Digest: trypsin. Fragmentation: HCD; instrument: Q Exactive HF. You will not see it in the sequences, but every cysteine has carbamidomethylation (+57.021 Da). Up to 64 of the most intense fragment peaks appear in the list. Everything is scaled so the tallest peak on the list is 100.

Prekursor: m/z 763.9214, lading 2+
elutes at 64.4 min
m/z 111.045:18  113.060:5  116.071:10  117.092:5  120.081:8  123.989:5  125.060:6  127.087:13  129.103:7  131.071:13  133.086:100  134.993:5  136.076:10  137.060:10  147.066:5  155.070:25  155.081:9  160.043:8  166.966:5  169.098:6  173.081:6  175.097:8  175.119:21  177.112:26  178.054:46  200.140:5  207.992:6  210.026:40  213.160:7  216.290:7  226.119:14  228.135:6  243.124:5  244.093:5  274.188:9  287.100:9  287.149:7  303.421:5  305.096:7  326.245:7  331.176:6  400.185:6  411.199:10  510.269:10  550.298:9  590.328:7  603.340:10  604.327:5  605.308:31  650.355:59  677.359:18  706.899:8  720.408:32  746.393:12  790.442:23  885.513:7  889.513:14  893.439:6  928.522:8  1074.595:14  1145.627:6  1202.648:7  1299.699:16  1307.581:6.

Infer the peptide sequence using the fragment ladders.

The precursor sits at m/z 763.9214 with charge 2+, so the neutral mass is 1525.828 Da.

Here is the y series, read from the C-terminus and starting from water plus a proton (19.018):
y1 175.119: +156.101 = R
y2 274.188: +99.069 = V
y? 590.328: +316.140 = perhaps C(+57.02) + R (order unknown)
y? 677.359: +87.031 = S
y? 790.442: +113.083 = L/I
y? 889.513: +99.071 = V
y? 1074.595: +185.082 = perhaps A + N, or G + Q (order unknown)
y? 1145.627: +71.032 = A
y? 1202.648: +57.021 = G
y? 1299.699: +97.051 = P
From the last y ion up to MH+: 227.14 = perhaps A + R, or L/I + N, or Q + V (order unknown)

b series | from N-terminus | start H+ (1.007):
b2 228.135: +227.128 = perhaps A + R, or L/I + N, or Q + V (order unknown)
b? 510.269: +282.134 = residues left unassigned

Given the precursor mass, the b ion at 510.269 and the y ion at 1074.595 break bonds that are 57.02 apart: G
Given the precursor mass, the b ion at 510.269 and the y ion at 889.513 break bonds that are 128.06 apart: Q

Result: (227.128 Da)PGAGQVLS(316.140 Da)VR, incomplete where a mass is shown. Each L may be isoleucine.

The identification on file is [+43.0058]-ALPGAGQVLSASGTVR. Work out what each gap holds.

227.128 = [+43.0058]-AL (calculated 227.127)
316.140 = ASGT (calculated 316.138)
Calculated mass 1525.821 Da; observed 1525.828 Da.

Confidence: 85%
Peak assignments: 175.119 y1; 200.140 a2; 226.119 internal PGA; 228.135 b2; 274.188 y2; 411.199 internal PGAGQ; 510.269 b6; 590.328 y6; 650.355 y14²⁺; 677.359 y7; 706.899 y15²⁺; 790.442 y8; 889.513 y9; 1074.595 y11; 1145.627 y12; 1202.648 y13; 1299.699 y14